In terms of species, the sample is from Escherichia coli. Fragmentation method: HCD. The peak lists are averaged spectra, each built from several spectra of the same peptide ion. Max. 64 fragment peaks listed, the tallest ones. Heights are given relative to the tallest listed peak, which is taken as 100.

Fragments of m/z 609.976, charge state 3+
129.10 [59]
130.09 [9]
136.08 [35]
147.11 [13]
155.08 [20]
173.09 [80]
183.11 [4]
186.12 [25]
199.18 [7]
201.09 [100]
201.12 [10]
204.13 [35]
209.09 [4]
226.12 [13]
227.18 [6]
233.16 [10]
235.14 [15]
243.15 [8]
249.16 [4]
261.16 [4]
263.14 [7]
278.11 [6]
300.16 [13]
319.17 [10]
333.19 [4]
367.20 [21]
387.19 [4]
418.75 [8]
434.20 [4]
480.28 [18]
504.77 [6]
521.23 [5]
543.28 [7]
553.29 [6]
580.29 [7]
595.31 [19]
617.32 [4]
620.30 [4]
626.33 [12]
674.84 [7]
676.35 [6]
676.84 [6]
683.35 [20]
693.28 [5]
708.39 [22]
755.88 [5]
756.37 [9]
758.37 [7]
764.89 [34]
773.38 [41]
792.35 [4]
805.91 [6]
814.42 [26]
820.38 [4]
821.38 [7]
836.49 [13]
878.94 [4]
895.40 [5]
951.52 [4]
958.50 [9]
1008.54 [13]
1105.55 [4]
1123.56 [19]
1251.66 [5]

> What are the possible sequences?
1. AEVYNKDGN[Deamidated]KLDLYGK [high, 99%]

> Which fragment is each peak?
201.09 → b2
173.09 → a2
129.10 → y1-18
204.13 → y2
136.08 → immonium Y
764.89 → y13^2+
814.42 → y14^2+
186.12 → y2-18
708.39 → y6
367.20 → y3
683.35 → y12^2+
1123.56 → y10
595.31 → y5
480.28 → y4
235.14 → internal VY-28
836.49 → y7
1008.54 → y9
300.16 → b3
147.11 → y1
626.33 → y11^2+
130.09 → y1-17
756.37 → y13-17^2+
418.75 → y7^2+
243.15 → internal NK
263.14 → internal VY
543.28 → y14^3+
504.77 → y9^2+
278.11 → internal YN
805.91 → y14-17^2+
553.29 → y10-18^2+
755.88 → y13-18^2+
521.23 → internal YNKD
1251.66 → y11
820.38 → b7
951.52 → y8
878.94 → y15^2+
1105.55 → y10-18